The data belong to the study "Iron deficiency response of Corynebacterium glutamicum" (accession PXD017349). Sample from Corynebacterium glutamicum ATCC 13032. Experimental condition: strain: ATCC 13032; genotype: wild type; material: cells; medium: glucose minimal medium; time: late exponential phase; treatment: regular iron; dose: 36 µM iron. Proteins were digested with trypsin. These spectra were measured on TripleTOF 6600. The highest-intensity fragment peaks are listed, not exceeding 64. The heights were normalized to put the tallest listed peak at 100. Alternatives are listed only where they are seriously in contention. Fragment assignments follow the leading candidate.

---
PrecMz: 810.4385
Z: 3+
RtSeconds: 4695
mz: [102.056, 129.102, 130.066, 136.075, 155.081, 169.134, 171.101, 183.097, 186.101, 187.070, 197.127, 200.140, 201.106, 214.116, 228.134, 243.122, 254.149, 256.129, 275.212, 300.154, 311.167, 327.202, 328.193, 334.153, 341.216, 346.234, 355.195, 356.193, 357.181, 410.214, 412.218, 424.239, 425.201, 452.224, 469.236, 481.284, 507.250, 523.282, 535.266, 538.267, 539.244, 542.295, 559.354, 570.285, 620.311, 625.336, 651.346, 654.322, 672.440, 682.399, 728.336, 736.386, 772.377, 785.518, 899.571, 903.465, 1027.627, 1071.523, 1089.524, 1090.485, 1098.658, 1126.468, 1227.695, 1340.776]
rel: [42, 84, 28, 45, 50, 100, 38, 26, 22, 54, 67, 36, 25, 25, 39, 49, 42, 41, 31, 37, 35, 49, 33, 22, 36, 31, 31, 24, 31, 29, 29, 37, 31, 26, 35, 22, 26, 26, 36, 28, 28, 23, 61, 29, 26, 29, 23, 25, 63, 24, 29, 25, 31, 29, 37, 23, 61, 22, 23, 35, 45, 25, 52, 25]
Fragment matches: y2 = 275.212, y5 = 559.354, y6 = 672.440, y7 = 785.518, y8 = 899.571, y10 = 1027.627, y11 = 1098.658, y12 = 1227.695, y13 = 1340.776, b3 = 256.129, b4 = 355.195, b5 = 469.236, b6 = 570.285, b9 = 903.465, b11 = 1089.524, y1-H2O = 129.102, b8-H2O = 772.377, b11-H2O = 1071.523, a3 = 228.134, a4 = 327.202, a6 = 542.295, int GPV = 254.149, int LGE = 300.154, int NLL = 341.216, int GANL = 356.193, int PVNT = 412.218, imm. E = 102.056, imm. Y = 136.075
Possible sequences: {"TGPVNTYGLGEIEAGANLLNVAKK": 0.99}
Modified residues: none
Backbone bonds with an ion: 14 of 23
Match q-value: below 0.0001
Species: Corynebacterium glutamicum